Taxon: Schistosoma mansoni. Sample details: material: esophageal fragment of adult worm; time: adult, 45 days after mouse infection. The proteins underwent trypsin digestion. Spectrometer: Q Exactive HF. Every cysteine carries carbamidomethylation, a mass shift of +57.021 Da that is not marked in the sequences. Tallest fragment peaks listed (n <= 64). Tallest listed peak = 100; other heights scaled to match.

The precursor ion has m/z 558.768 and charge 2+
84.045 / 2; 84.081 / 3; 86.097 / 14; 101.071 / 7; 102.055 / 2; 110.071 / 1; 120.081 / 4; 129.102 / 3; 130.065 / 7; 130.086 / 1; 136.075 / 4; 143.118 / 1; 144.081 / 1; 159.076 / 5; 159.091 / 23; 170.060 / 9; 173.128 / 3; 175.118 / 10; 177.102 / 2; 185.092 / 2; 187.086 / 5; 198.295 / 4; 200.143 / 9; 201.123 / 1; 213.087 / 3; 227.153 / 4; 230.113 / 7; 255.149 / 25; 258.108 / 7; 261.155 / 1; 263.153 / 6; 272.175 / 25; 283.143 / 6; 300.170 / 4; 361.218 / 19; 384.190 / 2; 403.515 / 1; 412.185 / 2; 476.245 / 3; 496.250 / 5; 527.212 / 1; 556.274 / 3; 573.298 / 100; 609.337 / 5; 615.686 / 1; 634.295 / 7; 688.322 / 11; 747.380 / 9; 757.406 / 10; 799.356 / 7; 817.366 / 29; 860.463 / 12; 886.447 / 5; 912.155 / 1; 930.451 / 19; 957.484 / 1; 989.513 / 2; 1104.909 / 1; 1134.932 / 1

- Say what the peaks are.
  y1 +R (175.12), y3 +SV (361.22), y4 +D (476.25), y5 +P (573.30), y6 +D (688.32), y7 +E (817.37), y8 +L (930.45), b2 +WL (300.17), y4-NH3²⁺ (230.11), y5-NH3 (556.27), y7-H2O (799.36), a2 (272.18), internal-DP-CO (185.09), internal-DP (213.09), imm E-H2O (84.05), imm L/I (86.10), imm E (102.06), imm W (159.09)

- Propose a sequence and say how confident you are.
  WLEDPDSVR
Match probability: 0.99